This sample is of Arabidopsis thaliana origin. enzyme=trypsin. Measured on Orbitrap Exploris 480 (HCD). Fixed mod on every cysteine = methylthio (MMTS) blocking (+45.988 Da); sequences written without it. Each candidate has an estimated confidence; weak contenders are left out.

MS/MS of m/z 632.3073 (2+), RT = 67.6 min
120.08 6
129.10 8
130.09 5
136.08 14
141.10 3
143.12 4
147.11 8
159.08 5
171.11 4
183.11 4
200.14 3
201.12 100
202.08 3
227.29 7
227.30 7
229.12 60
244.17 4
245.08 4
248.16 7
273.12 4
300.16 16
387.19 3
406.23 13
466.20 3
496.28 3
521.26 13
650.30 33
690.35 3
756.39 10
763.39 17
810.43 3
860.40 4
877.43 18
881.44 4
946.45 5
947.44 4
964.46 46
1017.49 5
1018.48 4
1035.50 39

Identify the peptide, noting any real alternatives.
DLASNIEDSATK
Confidence: very high, 99%

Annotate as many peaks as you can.
* 129.10 = y1-H2O
* 130.09 = y1-NH3
* 147.11 = y1
* 159.08 = int AS
* 201.12 = a2
* 202.08 = int SN
* 229.12 = b2
* 245.08 = int ED
* 248.16 = y2
* 273.12 = int ASN
* 300.16 = b3
* 387.19 = b4
* 406.23 = y4
* 521.26 = y5
* 650.30 = y6
* 763.39 = y7
* 860.40 = y8-NH3
* 877.43 = y8
* 946.45 = y9-H2O
* 947.44 = y9-NH3
* 964.46 = y9
* 1017.49 = y10-H2O
* 1018.48 = y10-NH3
* 1035.50 = y10

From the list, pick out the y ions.
y1, y2, y4, y5, y6, y7, y8, y9 and y10.

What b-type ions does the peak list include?
b2, b3 and b4.

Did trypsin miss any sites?
It has none.

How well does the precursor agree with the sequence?
The error is +0.8 ppm, given a calculated m/z of 632.3068.